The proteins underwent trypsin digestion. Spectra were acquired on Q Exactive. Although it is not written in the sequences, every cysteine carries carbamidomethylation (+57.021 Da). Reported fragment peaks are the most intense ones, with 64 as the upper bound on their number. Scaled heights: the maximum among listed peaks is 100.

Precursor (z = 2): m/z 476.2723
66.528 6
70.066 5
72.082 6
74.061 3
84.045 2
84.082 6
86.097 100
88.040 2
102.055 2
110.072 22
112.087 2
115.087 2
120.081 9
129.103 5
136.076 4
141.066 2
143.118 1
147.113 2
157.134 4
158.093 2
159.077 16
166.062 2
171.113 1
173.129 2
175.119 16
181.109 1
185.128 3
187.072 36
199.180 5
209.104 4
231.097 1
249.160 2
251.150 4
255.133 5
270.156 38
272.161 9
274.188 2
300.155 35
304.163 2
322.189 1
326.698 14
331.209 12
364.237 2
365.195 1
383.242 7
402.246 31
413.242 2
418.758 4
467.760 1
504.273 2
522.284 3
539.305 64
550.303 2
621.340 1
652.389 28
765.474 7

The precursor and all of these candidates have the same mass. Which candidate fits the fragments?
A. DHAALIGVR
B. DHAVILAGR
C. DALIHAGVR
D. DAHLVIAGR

Best fit: C
The b and y ion matches total 5 for A, 2 for B, 16 for C and 5 for D.

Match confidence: 99%
Identified fragments: 86.097 = Imm-L/I, 539.305 = y(5), 270.156 = y(5)^2+, 187.072 = b(2), 300.155 = b(3), 402.246 = y(4), 652.389 = y(6), 110.072 = Imm-H, 159.077 = a(2), 175.119 = y(1), 326.698 = y(6)^2+, 331.209 = y(3), 272.161 = a(3), 383.242 = y(7)^2+, 765.474 = y(7), 72.082 = Imm-V, 209.104 = int(HA), 251.150 = int(IH), 418.758 = y(8)^2+, 157.134 = int(AL-28), 522.284 = y(5)-17, 185.128 = int(AL), 88.040 = a(1), 112.087 = Imm-R-17, 550.303 = b(5), 364.237 = int(LIH), 158.093 = y(1)-17, 274.188 = y(2), 413.242 = b(4), 621.340 = b(6), 181.109 = int(HA-28), 322.189 = int(IHA), 365.195 = int(HAGV), 467.760 = parent-17^2+